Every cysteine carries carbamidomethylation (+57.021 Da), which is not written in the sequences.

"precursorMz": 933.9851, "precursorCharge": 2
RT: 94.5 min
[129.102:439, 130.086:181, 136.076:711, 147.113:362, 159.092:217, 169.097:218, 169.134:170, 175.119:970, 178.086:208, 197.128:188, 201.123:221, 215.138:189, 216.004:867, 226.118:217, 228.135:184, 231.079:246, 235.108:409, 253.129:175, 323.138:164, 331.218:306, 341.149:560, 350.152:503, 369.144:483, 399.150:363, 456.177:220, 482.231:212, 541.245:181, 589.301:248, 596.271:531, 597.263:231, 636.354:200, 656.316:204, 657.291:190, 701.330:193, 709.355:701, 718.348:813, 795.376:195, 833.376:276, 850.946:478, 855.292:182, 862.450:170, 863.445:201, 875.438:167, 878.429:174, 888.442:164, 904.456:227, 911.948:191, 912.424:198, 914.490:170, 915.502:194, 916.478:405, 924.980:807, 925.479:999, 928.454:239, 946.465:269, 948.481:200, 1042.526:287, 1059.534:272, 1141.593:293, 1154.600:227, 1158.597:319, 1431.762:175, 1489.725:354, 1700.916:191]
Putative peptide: (+42.01)-YYLNLVLIDEEERR
Confidence in the match: high, 90%
Alternative assignments: n/a
Chemical formula: C84H131N21O27 | Calculated mass: 1865.9523 Da | Explained intensity: 49% | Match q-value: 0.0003 | Protein match: Vacuolar protein sorting-associated protein 26B (Vps26b, Q8C0E2) | Neutral mass: 1865.956 Da | Order taken from the database: Y1-Y2
Fragment annotation: {"925.479": "prec-NH3^2", "175.119": "y1", "718.348": "y5", "924.980": "prec-H2O^2", "136.076": "imm Y", "709.355": "b5", "341.149": "a2", "596.271": "b4", "369.144": "b2", "1158.597": "y9", "331.218": "y2", "1141.593": "y9-NH3", "1042.526": "y8-NH3", "833.376": "y6", "1059.534": "y8", "946.465": "y7", "589.301": "y4", "928.454": "y7-H2O", "482.231": "b3", "178.086": "a1", "636.354": "y10^2", "701.330": "y5-NH3", "228.135": "LN internal"}

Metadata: Sample species: Mus musculus. Proteins were digested with trypsin. The experiment used HCD for fragmentation.